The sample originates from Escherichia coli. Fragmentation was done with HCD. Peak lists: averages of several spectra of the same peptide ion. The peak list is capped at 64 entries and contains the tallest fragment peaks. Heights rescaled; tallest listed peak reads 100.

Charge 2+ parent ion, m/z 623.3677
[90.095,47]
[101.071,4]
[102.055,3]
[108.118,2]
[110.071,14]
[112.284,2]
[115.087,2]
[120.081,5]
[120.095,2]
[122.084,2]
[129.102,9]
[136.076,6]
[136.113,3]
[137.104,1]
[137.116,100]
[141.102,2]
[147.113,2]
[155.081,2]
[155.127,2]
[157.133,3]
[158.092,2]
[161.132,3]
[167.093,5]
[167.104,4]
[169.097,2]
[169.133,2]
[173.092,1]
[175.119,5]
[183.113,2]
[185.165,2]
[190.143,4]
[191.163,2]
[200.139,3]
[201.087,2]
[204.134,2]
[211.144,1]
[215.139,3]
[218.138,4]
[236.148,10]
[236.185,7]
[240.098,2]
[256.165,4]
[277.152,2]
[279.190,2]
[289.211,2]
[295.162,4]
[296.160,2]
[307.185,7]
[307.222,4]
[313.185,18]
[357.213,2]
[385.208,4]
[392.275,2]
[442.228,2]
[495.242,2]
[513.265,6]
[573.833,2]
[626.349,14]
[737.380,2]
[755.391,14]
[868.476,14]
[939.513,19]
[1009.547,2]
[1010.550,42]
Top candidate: VK[Label:13C(6)15N(2)]AALELAEQR[Label:13C(6)15N(4)], confident, 99%
Elemental formula: C41[13C]12H94N10[15N]6O17
Calculated mass: 1244.7208 Da
Share of listed intensity explained: 37%
Organism: Escherichia coli
Assignments: imm(Q) = 101.071; imm(E) = 102.055; b2 = 236.185; internal AAL = 256.165; internal K[Label:13C(6)15N(2)]AA = 279.190; b3-H2O = 289.211; y2-NH3 = 296.160; b3 = 307.222; y2 = 313.185; internal AALE = 385.208; internal K[Label:13C(6)15N(2)]AAL = 392.275; y3 = 442.228; y4 = 513.265; y10++ = 573.833; y5 = 626.349; y6-H2O = 737.380; y6 = 755.391; y7 = 868.476; y8 = 939.513; y9 = 1010.550